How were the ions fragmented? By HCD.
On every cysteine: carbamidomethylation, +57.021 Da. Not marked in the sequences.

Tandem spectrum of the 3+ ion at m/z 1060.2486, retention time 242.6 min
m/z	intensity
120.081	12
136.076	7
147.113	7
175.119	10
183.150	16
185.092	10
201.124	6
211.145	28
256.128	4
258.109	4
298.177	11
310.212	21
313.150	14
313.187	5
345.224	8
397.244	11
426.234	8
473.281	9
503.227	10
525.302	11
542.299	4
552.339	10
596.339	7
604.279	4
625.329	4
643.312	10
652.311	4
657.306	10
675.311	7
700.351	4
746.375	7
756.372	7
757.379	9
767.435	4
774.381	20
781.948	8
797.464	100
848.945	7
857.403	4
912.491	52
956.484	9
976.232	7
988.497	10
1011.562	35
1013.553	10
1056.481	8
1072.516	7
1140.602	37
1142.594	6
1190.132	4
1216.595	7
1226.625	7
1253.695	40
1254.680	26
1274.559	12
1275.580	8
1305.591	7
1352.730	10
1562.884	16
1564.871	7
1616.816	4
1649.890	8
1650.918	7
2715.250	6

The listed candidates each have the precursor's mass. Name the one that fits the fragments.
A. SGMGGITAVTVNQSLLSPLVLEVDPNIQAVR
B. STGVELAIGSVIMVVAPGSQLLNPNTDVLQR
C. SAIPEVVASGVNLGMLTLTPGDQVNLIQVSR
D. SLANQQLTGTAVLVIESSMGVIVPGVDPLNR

(A)
Matched ions (b and y): 17 for A, 1 for B, 2 for C and 2 for D.

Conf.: 99%
Explained peaks: y1 175.119, internal PL-CO 183.150, internal SP 185.092, internal VT 201.124, internal PL 211.145, internal LSP 298.177, internal PLV 310.212, internal IQA 313.187, y3 345.224, internal SPLV 397.244, y4 473.281, b6 503.227, internal PLVLE 552.339, b7 604.279, b8-H2O 657.306, b8 675.311, b9-H2O 756.372, b9 774.381, y14++ 781.948, y7 797.464, b10-H2O 857.403, y8 912.491, b11-H2O 956.484, y9 1011.562, y10 1140.602, b13 1216.595, y11 1253.695, y12 1352.730, y14 1562.884, b17 1616.816